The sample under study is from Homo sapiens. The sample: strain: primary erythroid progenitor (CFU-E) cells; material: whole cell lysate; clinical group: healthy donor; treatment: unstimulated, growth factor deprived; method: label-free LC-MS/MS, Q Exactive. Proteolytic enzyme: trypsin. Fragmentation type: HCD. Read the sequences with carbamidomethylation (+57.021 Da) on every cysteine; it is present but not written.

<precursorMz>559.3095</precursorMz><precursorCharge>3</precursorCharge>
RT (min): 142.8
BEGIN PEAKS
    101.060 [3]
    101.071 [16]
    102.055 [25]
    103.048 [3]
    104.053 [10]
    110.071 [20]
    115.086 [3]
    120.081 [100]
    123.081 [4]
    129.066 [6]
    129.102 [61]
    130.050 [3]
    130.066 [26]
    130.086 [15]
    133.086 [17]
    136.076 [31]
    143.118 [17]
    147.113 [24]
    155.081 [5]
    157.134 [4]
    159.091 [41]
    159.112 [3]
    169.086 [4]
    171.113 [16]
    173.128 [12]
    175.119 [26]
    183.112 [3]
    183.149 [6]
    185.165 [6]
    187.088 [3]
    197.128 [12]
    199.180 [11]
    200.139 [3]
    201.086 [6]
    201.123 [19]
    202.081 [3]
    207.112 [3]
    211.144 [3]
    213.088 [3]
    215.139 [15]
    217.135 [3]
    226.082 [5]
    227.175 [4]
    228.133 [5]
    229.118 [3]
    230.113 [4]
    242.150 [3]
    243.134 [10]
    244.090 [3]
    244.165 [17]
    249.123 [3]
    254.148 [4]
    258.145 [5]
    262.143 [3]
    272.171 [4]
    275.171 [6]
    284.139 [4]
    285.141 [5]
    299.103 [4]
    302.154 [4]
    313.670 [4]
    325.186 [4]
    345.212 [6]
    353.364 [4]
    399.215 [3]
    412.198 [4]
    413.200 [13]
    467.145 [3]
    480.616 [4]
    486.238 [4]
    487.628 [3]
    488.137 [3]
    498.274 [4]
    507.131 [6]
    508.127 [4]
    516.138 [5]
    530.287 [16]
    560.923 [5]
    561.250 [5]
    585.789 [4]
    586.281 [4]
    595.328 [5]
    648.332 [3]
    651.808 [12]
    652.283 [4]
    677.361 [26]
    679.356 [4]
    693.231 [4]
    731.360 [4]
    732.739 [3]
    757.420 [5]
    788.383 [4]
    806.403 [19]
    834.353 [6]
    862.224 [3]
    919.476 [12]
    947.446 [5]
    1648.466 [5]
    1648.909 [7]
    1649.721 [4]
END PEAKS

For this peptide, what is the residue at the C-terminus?
Lysine, i.e. K.

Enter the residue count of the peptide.
A total of 15 residues.

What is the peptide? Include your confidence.
VAMLTQILEFGQTPK - 99%

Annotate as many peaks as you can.
- Q immonium, 101.071
- E immonium, 102.055
- M immonium, 104.053
- F immonium, 120.081
- y1-H2O, 129.102
- y1-NH3, 130.086
- a2, 143.118
- y1, 147.113
- b2, 171.113
- y4-H2O++, 228.133
- y2, 244.165
- b3-H2O, 284.139
- b3, 302.154
- y3, 345.212
- b5-H2O, 498.274
- y5, 530.287
- y6, 677.361
- b7, 757.420
- y7-H2O, 788.383
- y7, 806.403
- y8, 919.476

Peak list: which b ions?
b2, b3 and b7.

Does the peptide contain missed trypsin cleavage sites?
The peptide contains none.